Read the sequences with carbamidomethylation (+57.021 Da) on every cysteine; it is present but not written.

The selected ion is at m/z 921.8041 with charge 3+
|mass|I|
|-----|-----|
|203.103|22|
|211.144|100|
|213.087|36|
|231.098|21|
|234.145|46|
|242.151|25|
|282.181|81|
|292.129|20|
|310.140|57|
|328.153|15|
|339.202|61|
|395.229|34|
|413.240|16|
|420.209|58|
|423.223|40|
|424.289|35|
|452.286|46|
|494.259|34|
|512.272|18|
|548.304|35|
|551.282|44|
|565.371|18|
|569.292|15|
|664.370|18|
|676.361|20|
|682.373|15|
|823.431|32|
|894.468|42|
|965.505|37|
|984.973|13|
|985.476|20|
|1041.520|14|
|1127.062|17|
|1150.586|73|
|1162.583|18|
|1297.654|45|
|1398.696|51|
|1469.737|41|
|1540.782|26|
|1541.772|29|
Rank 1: ETPIAGILGDQQAATFGQAAFQKGESK
Conf.: secure
Other candidates: none
Intensity explained: 88%
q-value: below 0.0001
Source protein: Glycerol kinase GlpK (glpK, A0ACD4B1M4)
Residues: 237-263
Order taken from the database: E1-T2, I4-A5, G9-Q12, G17-Q18, G24-E25, S26-K27
Ion assignments:
234.145 → y2
420.209 → y4
548.304 → y5
676.361 → y6
823.431 → y7
894.468 → y8
965.505 → y9
1150.586 → y11
1297.654 → y12
1398.696 → y13
1469.737 → y14
1540.782 → y15
984.973 → y19^2
1041.520 → y20^2
231.098 → b2
328.153 → b3
512.272 → b5
569.292 → b6
682.373 → b7
213.087 → b2-18
310.140 → b3-18
423.223 → b4-18
494.259 → b5-18
551.282 → b6-18
664.370 → b7-18
203.103 → a2
211.144 → internal PI
242.151 → internal IAG
282.181 → internal PIA
339.202 → internal PIAG
452.286 → internal PIAGI
565.371 → internal PIAGIL
985.476 → y19^2 M+1

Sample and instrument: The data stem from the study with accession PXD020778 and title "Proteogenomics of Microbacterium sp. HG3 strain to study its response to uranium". Sample: Microbacterium sp. The sample: strain: HG3. The sample was digested using trypsin. Recorded on Q Exactive HF.